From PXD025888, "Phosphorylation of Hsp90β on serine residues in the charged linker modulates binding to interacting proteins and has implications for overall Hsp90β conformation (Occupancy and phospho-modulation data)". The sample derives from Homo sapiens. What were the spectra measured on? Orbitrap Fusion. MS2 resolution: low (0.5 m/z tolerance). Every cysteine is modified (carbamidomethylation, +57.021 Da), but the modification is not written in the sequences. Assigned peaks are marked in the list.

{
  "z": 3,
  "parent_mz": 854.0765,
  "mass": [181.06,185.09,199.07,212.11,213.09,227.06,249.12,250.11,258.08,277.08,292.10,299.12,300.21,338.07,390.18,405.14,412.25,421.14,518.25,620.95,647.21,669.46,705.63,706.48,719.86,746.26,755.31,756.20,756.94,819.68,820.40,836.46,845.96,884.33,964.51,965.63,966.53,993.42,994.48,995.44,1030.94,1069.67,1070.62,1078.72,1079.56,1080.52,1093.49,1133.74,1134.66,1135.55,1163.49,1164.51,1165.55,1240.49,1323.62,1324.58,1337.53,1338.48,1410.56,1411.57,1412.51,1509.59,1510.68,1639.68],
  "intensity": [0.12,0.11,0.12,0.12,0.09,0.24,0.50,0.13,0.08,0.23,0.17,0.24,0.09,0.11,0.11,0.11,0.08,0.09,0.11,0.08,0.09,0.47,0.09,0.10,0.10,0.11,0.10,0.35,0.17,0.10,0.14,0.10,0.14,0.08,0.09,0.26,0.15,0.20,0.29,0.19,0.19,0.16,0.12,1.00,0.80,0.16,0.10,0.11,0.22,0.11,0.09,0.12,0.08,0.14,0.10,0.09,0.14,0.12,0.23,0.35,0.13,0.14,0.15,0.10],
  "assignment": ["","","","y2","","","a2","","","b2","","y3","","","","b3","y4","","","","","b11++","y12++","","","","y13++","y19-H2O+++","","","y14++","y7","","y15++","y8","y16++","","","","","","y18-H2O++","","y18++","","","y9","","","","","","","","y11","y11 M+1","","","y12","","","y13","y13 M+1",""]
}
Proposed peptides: {"LYQPEYQEVSTEEQR(+10)EEISGK(+8)": "confident"}
Molecular formula: C97[13C]12H168N22[15N]6O42
Theoretical neutral mass: 2559.2096 Da
Error: -0.7 ppm
Intensity explained: 44%
Protein: Hypoxia up-regulated protein 1 (HYOU1, Q9Y4L1)
Organism: Homo sapiens
Neutral mass: 2559.208 Da